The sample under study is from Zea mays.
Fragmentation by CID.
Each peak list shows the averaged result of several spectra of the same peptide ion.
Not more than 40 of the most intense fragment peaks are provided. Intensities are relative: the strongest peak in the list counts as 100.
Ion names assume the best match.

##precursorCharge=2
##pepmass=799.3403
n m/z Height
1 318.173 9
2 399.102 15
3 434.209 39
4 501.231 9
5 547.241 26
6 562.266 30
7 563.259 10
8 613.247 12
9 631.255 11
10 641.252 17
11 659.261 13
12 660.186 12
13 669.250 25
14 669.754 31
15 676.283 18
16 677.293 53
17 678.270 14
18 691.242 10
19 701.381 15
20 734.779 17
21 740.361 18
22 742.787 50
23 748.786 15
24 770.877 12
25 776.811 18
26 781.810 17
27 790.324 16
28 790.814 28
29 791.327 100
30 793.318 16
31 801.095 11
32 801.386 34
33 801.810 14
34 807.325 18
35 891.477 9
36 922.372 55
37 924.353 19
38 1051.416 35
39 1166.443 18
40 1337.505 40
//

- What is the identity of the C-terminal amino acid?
  Arginine [R].

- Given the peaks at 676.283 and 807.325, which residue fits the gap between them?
  The spacing of 131.042 matches methionine (M), whose residue mass is 131.040.

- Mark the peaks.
  434.209 = y3 +C[Carbamidomethyl]VR, 562.266 = y4 +Q, 677.293 = y5 +D, 791.327 = y6 +N, 922.372 = y7 +M, 1051.416 = y8 +E, 1166.443 = y9 +D, 1337.505 = y11 +GN, 669.250 = y11^2+, 742.787 = y12^2+ +F, 318.173 = b3 +LFG, 547.241 = b5 +ND, 676.283 = b6 +E, 807.325 = b7 +M, 659.261 = b6-NH3, 790.324 = p-H2O^2+, 790.814 = p-NH3^2+, 563.259 = y4 13C, 669.754 = y11^2+ 13C

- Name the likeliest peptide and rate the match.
  LFGNDEMNDQC[Carbamidomethyl]VR (confident, 99%)

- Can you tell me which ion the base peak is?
  The signal at m/z 791.327 is annotated y6: the last 6 residues (NDQCVR), charge 1+.

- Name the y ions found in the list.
  y3, y4, y5, y6, y7, y8, y9, y11 and y12.